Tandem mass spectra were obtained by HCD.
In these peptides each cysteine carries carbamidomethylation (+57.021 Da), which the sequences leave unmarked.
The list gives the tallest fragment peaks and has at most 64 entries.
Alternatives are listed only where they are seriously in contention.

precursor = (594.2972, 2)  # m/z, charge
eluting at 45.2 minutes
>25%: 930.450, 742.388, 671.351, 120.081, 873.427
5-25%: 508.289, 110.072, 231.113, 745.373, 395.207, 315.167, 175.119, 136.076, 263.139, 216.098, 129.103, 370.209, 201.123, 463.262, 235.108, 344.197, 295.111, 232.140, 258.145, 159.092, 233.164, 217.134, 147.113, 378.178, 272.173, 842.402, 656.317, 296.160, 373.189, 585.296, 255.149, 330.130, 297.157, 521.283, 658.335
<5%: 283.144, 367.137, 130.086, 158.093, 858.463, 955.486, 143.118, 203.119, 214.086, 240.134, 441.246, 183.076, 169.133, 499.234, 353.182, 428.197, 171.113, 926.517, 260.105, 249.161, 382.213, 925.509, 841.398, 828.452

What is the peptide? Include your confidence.
#1 SGLGMAYLYGR	0.99

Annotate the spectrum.
175.119,y_1 +R
232.140,y_2 +G
395.207,y_3 +Y
508.289,y_4 +L
671.351,y_5 +Y
742.388,y_6 +A
873.427,y_7 +M
930.450,y_8 +G
258.145,b_3 +SGL
315.167,b_4 +G
158.093,y_1-NH3
378.178,y_3-NH3
240.134,b_3-H2O
297.157,b_4-H2O
428.197,b_5-H2O
499.234,b_6-H2O
585.296,precursor-H2O 2+
143.118,int(GL-CO)
171.113,int(GL)
235.108,int(AY)
260.105,int(GMA)
373.189,int(LGMA)
136.076,immonium Y

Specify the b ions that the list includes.
b3 and b4.